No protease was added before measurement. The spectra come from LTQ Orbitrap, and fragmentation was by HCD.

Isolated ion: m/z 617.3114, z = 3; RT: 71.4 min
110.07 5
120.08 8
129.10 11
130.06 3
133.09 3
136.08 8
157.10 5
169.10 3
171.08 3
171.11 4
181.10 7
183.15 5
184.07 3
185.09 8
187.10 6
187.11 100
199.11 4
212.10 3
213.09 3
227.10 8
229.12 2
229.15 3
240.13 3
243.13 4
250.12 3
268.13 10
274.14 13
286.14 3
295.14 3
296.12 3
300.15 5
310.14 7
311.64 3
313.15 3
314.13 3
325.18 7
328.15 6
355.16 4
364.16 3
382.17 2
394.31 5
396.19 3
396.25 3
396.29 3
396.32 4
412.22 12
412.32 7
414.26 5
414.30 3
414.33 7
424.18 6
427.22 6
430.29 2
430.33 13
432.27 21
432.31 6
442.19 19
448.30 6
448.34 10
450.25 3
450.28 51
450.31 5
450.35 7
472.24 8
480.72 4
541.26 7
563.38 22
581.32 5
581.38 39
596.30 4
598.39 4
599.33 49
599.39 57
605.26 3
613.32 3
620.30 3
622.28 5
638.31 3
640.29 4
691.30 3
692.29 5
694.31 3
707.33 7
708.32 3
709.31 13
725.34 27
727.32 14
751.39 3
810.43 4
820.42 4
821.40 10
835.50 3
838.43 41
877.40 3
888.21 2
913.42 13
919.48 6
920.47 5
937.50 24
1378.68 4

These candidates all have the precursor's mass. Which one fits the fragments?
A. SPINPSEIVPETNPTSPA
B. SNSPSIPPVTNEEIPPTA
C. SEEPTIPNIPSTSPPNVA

A fits best.

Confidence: 0.99
Identified fragments: 187.11 [y2]; 274.14 [y3]; 472.24 [y5]; 913.42 [y9]; 185.09 [b2]; 412.22 [b4]; 596.30 [b6]; 725.34 [b7]; 838.43 [b8]; 937.50 [b9]; 1378.68 [b13]; 169.10 [y2-H2O]; 707.33 [b7-H2O]; 708.32 [b7-NH3]; 820.42 [b8-H2O]; 821.40 [b8-NH3]; 919.48 [b9-H2O]; 920.47 [b9-NH3]; 157.10 [a2]; 810.43 [a8]; 268.13 [int PTS-H2O]; 286.14 [int PTS]; 295.14 [int TNP-H2O]; 296.12 [int PSE-H2O]; 310.14 [int PET-H2O]; 313.15 [int TNP]; 314.13 [int PSE]; 325.18 [int PIN]; 328.15 [int PET]; 427.22 [int PSEI]; 442.19 [int PETN]; 638.31 [int PINPSE]; 640.29 [int PETNPT]